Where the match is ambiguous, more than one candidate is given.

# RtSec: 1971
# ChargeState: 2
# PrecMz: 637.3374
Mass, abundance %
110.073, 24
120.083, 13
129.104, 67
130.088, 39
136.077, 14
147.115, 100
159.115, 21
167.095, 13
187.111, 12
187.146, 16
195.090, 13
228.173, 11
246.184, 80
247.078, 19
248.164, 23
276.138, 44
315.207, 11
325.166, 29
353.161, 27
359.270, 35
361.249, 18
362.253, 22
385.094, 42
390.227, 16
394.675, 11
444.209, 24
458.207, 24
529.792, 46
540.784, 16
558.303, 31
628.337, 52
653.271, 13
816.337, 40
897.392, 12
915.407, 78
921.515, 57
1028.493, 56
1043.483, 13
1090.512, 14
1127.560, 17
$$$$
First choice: GTGHGDQYVIVK
Match confidence: 99%
Competing matches: nothing close
PTMs: none
Calculated monoisotopic mass: 1272.6463 Da
Explained intensity: 72%
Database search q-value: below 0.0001
Observed mass: 1272.660 Da
Stretches of unproven order: G1-T2, G5-Q7
Ion assignments:
imm H: 110.073
y1-H2O: 129.104
y1-NH3: 130.088
imm Y: 136.077
y1: 147.115
internal GH-CO: 167.095
internal GH: 195.090
y2-H2O: 228.173
y2: 246.184
a4: 325.166
b4: 353.161
y3: 359.270
b9(2+): 458.207
y9(2+): 529.792
y10(2+): 558.303
parent-H2O(2+): 628.337
b7: 653.271
b8: 816.337
b9-H2O: 897.392
b9: 915.407
y8: 921.515
b10: 1028.493
b11: 1127.560

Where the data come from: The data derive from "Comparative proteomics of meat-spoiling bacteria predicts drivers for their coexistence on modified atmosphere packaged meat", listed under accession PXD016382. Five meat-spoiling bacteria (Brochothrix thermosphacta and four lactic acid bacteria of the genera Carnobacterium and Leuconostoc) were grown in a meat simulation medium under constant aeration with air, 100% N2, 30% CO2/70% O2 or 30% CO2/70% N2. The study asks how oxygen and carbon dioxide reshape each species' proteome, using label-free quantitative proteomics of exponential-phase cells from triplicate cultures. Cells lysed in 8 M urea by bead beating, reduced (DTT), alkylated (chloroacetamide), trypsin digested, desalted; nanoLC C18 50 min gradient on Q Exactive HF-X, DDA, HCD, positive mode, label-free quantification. The sample: material: bacterial cells; medium: meat simulation medium; time: exponential growth phase. The digest was prepared with trypsin. Tandem mass spectra were obtained on Q Exactive HF-X by means of HCD fragmentation.